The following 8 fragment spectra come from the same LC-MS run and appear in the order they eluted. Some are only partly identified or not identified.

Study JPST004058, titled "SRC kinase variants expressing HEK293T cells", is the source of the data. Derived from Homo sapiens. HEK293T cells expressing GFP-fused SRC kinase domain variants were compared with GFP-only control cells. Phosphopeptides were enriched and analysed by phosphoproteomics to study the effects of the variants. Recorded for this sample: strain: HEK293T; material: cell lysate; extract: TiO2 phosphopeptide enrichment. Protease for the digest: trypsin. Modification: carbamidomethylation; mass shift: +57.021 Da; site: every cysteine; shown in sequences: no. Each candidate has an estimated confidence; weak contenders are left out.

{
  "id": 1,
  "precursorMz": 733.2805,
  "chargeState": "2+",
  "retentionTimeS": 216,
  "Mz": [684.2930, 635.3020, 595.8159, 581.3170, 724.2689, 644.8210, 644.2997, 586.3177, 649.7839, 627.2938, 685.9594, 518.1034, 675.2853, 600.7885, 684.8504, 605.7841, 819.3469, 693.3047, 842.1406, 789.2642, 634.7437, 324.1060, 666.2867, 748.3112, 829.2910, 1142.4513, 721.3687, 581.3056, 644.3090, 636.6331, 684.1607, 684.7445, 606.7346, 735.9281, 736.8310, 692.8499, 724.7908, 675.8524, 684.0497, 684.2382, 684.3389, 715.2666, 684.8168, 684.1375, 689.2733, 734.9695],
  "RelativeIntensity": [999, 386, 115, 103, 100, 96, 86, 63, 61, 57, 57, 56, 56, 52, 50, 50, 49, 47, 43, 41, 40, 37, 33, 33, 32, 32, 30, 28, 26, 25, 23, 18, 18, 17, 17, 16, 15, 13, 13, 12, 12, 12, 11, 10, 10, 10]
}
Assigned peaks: [(581.3170, "y5"), (748.3112, "y6"), (819.3469, "y7"), (1142.4513, "y9"), (649.7839, "y10++"), (324.1060, "b2"), (721.3687, "y7-H3PO4"), (600.7885, "y10-H3PO4++"), (684.2930, "prec-H3PO4++"), (724.2689, "prec-H2O++")]
Top hit: S[+79.9663]RS[+79.9663]RAS[+79.9663]PATHR
Confidence: 0.98
Chemical formula: C48H87N22O25P3
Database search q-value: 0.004
Protein match: Serine/arginine repetitive matrix protein 2 (SRRM2, Q9UQ35)

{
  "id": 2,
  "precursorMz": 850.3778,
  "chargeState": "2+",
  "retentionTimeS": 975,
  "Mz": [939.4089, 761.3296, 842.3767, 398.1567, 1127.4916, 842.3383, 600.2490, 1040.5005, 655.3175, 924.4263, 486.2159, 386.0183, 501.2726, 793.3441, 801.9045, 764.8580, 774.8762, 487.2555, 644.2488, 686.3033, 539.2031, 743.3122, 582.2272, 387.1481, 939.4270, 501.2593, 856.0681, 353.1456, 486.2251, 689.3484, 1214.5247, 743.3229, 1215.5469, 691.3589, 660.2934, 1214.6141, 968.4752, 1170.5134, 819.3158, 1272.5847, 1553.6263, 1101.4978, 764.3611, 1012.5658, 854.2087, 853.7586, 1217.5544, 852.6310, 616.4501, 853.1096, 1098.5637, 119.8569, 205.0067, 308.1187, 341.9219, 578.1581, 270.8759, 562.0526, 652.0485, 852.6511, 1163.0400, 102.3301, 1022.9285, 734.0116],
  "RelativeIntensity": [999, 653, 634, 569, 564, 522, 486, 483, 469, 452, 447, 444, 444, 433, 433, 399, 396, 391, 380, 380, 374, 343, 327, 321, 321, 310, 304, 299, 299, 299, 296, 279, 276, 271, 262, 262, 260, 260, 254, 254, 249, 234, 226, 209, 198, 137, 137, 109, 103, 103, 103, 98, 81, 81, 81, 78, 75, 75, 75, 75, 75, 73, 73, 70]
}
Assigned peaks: [(939.4270, "y9"), (1127.4916, "y11"), (1214.5247, "y12"), (387.1481, "b4"), (486.2159, "b5"), (761.3296, "b8"), (1101.4978, "b12"), (1553.6263, "b16"), (501.2726, "y5-H3PO4"), (743.3229, "b8-H2O"), (1170.5134, "b13-H2O")]
Top hit: PSDSVSSTPAATSTPS[+79.9663]K
Confidence: 0.85
Close rivals: PSDSVSSTPAATST[+79.9663]PSK (confidence 0.10)
The doubt is over which residue is modified.
Chemical formula: C66H111N18O32P
Protein match: Cip1-interacting zinc finger protein (CIZ1, Q9ULV3)

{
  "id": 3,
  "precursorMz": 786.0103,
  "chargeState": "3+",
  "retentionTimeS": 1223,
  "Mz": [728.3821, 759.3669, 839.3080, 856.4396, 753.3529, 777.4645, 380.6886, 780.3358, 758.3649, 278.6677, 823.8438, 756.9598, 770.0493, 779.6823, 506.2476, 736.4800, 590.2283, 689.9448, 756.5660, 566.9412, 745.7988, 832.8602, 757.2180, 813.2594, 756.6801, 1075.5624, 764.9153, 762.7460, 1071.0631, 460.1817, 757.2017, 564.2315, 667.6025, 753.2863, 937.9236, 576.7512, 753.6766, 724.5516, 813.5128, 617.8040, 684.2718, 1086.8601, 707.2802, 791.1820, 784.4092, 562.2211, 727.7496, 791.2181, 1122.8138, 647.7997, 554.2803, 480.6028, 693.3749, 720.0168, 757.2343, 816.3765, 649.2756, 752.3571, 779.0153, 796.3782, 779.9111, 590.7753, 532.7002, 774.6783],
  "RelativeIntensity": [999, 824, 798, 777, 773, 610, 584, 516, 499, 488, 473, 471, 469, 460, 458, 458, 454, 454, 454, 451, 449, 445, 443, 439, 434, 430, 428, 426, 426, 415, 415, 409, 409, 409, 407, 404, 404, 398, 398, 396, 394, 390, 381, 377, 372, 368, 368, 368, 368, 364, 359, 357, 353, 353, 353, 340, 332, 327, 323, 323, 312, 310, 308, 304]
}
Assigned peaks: [(728.3821, "y6"), (856.4396, "y7"), (617.8040, "y11++"), (759.3669, "y14++"), (937.9236, "y19++"), (839.3080, "b9"), (590.2283, "b13++"), (707.2802, "b15++"), (576.7512, "b14-H3PO4++"), (753.3529, "prec-H3PO4+++"), (780.3358, "prec-NH3+++")]
Top hit: RS[+79.9663]SAGGGGEPGEGAYSQPGYHVR
Confidence: 0.45
Close rivals: RSS[+79.9663]AGGGGEPGEGAYSQPGYHVR (confidence 0.35)
The doubt is over which residue is modified.

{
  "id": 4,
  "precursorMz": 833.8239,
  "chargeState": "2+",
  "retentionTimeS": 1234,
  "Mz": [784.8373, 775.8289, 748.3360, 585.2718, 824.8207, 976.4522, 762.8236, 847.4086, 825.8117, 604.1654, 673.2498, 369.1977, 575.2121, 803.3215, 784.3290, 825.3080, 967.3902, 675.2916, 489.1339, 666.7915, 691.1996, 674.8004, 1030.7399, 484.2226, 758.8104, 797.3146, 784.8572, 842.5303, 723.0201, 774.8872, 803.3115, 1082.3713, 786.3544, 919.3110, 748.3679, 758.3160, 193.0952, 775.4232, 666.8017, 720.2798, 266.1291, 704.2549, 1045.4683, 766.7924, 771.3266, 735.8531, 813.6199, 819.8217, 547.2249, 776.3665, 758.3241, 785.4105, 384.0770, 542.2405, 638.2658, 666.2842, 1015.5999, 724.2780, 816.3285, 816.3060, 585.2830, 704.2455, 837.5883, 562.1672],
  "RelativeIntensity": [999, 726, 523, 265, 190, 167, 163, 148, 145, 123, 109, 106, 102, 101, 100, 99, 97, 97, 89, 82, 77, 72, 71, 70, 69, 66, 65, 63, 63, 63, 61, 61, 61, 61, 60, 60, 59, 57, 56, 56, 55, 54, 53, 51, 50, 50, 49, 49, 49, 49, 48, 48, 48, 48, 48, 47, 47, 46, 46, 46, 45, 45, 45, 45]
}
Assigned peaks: [(369.1977, "y3"), (484.2226, "y4"), (585.2718, "y5"), (748.3360, "y6"), (847.4086, "y7"), (976.4522, "y8"), (673.2498, "y11++"), (489.1339, "b4"), (604.1654, "b5"), (691.1996, "b6"), (919.3110, "b8"), (1082.3713, "b9"), (1045.4683, "y9-H2O"), (674.8004, "y12-H3PO4++"), (193.0952, "a2"), (784.8373, "prec-H3PO4++"), (824.8207, "prec-H2O++"), (825.3080, "prec-NH3++"), (384.0770, "internal-TS[+79.9663]D"), (825.8117, "prec-NH3++ isotope")]
Top hit: GYTS[+79.9663]DSEVYTDHGR
Confidence: 0.40
Close rivals: GY[+79.9663]TSDSEVYTDHGR (confidence 0.35); GYTSDS[+79.9663]EVYTDHGR (confidence 0.20)
The doubt is over which residue is modified.
Protein match: Golgi-specific brefeldin A-resistance guanine nucleotide exchange factor 1 (GBF1, Q92538)

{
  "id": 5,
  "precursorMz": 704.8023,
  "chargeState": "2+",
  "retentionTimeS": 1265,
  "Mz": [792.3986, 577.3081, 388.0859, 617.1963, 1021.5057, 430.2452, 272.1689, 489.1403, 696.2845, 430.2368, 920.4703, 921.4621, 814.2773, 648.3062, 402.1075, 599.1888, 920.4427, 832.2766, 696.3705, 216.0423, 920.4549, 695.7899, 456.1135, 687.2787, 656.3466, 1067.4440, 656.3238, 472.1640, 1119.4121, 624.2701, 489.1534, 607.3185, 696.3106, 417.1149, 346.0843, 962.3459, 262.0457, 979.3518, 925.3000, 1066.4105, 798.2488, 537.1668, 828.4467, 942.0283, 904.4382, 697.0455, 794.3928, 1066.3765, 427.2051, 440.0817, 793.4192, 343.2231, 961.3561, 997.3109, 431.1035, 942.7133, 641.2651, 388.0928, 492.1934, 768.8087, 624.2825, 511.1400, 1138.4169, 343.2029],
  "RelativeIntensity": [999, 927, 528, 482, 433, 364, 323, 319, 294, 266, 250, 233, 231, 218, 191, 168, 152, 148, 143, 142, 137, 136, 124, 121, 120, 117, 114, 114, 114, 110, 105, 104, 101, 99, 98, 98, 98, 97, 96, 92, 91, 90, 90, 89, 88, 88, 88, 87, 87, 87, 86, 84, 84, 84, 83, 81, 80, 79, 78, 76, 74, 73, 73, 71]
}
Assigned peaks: [(272.1689, "y2"), (343.2029, "y3"), (430.2368, "y4"), (577.3081, "y5"), (792.3986, "y7"), (920.4549, "y8"), (1021.5057, "y9"), (388.0928, "b3"), (489.1403, "b4"), (617.1963, "b5"), (832.2766, "b7"), (979.3518, "b8"), (1066.3765, "b9"), (624.2701, "y10-NH3++"), (599.1888, "b5-H2O"), (814.2773, "b7-H2O"), (961.3561, "b8-H2O"), (962.3459, "b8-NH3"), (1119.4121, "b10-H2O"), (695.7899, "prec-H2O++"), (696.2845, "prec-NH3++"), (402.1075, "internal-GY[+79.9663]T"), (216.0423, "Imm-Y(ph)")]
Top hit: SGY[+79.9663]TQSQFSAPR
Confidence: 0.99
Chemical formula: C57H86N17O23P
Protein match: Caprin-1 (CAPRIN1, Q14444)
Peptide ends: one end was not made by the enzyme

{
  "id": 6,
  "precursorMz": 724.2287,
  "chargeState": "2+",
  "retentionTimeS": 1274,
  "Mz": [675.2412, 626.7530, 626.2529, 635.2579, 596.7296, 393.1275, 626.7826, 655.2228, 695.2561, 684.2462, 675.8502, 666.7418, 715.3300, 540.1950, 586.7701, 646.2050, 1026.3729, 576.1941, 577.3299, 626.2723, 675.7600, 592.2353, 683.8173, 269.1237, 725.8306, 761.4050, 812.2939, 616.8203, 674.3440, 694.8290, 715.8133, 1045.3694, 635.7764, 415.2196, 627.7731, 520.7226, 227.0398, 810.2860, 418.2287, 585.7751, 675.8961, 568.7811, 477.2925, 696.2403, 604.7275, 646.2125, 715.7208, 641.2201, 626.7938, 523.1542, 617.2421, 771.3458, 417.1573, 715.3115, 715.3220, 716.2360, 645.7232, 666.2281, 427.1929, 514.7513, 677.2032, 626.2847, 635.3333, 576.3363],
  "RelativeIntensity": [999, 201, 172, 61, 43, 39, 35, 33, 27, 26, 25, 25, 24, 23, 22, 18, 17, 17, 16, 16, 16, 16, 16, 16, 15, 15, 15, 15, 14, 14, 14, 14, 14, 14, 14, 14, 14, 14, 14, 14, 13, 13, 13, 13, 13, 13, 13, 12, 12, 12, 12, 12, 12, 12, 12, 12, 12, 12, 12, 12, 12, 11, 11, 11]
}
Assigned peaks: [(695.2561, "y4"), (810.2860, "y5"), (1026.3729, "y7-H3PO4"), (393.1275, "b3-H3PO4"), (540.1950, "b4-H3PO4"), (655.2228, "b5-H3PO4"), (675.2412, "prec-H3PO4++"), (715.7208, "prec-NH3++")]
Top hit: S[+79.9663]RS[+79.9663]FDY[+79.9663]NYR
Confidence: 0.70
Close rivals: S[+79.9663]RS[+79.9663]FDYNY[+79.9663]R (confidence 0.10)
The doubt is over which residue is modified.

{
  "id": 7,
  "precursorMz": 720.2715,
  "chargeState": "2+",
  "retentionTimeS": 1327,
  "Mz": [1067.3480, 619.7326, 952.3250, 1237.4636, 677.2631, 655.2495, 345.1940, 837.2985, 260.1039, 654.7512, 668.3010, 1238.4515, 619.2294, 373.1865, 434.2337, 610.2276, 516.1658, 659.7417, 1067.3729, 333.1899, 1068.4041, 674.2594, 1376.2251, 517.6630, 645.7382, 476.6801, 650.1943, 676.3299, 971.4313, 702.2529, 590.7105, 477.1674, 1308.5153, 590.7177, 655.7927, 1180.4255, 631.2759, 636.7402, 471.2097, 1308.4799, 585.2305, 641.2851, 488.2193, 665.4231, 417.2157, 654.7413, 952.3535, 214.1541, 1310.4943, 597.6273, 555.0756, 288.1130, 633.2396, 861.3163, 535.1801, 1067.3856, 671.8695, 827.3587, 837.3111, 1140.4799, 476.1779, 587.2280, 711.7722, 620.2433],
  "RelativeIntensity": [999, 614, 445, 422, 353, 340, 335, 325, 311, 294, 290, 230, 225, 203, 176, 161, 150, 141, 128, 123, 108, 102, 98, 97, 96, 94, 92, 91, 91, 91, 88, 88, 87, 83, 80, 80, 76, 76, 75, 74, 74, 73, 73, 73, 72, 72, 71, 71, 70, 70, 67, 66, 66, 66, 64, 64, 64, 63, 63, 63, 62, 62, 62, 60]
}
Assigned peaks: [(333.1899, "y3"), (434.2337, "y4"), (677.2631, "y5"), (837.2985, "y6"), (952.3250, "y7"), (1067.3480, "y8"), (1180.4255, "y9"), (590.7177, "y9++"), (1237.4636, "y10"), (619.2294, "y10++"), (1308.4799, "y11"), (654.7512, "y11++"), (260.1039, "b3"), (373.1865, "b4"), (488.2193, "b5"), (417.2157, "y4-NH3"), (610.2276, "y10-H2O++"), (645.7382, "y11-H2O++"), (585.2305, "b6-H2O"), (345.1940, "a4"), (655.2495, "y11++ isotope")]
Top hit: MAGIDDCY[+79.9663]TSAR
Confidence: 0.99
Chemical formula: C54H87N16O24PS2
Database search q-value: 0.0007
Protein match: Small ribosomal subunit protein uS5 (RPS2, P15880)
Peptide ends: one end was not made by the enzyme

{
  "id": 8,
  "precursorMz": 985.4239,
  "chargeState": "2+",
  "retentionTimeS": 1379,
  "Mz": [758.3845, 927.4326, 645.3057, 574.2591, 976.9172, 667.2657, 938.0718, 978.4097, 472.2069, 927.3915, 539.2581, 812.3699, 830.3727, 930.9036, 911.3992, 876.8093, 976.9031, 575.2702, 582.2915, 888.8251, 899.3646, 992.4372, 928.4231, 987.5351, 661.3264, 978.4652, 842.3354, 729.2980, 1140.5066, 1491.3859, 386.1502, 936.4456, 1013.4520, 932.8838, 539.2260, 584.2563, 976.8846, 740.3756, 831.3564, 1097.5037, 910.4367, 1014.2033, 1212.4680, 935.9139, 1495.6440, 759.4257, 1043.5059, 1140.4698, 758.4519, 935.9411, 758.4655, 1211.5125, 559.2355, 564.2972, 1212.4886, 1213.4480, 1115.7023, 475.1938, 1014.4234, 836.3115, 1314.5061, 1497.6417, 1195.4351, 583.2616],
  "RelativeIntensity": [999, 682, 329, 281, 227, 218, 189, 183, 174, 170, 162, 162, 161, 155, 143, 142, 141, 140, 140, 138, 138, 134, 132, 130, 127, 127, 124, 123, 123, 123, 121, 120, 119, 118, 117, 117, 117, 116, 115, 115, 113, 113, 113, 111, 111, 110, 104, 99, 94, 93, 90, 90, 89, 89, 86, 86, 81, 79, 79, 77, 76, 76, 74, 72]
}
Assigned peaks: [(661.3264, "y5"), (758.3845, "y6"), (1140.4698, "y9"), (1211.5125, "y10"), (1495.6440, "y13"), (812.3699, "y15++"), (475.1938, "b5"), (574.2591, "b6"), (645.3057, "b7"), (830.3727, "b9"), (1212.4680, "b12"), (740.3756, "y6-H2O"), (911.3992, "y17-NH3++"), (386.1502, "b4-H2O"), (927.3915, "b10-NH3"), (1013.4520, "b11-H2O"), (1014.4234, "b11-NH3"), (1195.4351, "b12-NH3"), (936.4456, "prec-H3PO4++"), (976.9172, "prec-NH3++")]
Top hit: MSQGAVANANST[+79.9663]PPPYER
Confidence: 0.65
Close rivals: MSQGAVANANS[+79.9663]TPPPYER (confidence 0.25)
The doubt is over which residue is modified.
Protein match: RNA-binding protein 14 (RBM14, Q96PK6)